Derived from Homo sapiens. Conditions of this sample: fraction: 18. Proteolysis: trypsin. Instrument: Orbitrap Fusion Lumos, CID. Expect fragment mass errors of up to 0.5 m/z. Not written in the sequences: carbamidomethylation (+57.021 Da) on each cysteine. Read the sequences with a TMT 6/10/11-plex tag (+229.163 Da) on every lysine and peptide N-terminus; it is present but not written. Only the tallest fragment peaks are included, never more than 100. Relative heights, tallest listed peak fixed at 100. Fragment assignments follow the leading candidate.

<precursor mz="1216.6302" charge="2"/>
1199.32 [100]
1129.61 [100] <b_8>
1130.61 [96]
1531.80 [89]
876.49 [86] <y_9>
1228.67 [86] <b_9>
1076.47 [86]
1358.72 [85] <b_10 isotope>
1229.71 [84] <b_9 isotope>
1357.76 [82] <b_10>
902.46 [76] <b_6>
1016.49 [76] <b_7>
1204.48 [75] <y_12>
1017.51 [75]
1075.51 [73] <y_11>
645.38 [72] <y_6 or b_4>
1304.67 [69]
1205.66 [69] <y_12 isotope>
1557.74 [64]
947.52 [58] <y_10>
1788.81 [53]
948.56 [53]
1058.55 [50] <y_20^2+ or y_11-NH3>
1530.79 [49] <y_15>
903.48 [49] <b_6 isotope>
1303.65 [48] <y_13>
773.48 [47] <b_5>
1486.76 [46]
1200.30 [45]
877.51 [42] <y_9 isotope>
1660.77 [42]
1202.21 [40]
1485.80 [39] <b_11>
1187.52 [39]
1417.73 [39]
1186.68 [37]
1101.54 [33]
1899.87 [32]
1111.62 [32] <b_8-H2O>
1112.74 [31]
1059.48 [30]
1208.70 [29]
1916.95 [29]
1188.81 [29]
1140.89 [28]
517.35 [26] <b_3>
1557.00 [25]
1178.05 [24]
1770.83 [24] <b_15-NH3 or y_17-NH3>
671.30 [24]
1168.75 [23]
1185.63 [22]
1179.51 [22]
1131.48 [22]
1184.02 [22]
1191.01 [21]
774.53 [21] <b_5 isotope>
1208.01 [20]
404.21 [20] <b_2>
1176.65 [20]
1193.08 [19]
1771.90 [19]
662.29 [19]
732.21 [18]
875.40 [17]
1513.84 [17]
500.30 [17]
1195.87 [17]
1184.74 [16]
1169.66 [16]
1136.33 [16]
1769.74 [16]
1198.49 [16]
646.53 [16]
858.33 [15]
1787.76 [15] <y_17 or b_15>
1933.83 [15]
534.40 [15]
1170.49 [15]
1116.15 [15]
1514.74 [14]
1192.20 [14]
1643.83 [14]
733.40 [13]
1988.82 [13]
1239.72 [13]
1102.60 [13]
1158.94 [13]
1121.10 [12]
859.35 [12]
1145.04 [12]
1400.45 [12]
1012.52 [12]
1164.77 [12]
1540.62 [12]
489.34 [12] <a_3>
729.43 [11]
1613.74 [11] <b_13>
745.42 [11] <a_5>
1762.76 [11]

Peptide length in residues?
It has 21 residues.

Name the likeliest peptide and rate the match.
SSLQQENLVEQAGSSSLVNGR - 99%

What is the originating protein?
MICAL-like protein 1 (MICALL1, Q8N3F8), residues 323 to 343.

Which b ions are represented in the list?
b2, b3, b5, b6, b7, b8, b9, b10, b11 and b13.

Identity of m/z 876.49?
The signal at m/z 876.49 is annotated y_9: the last 9 residues (GSSSLVNGR), charge 1+.

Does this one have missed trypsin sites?
No, none.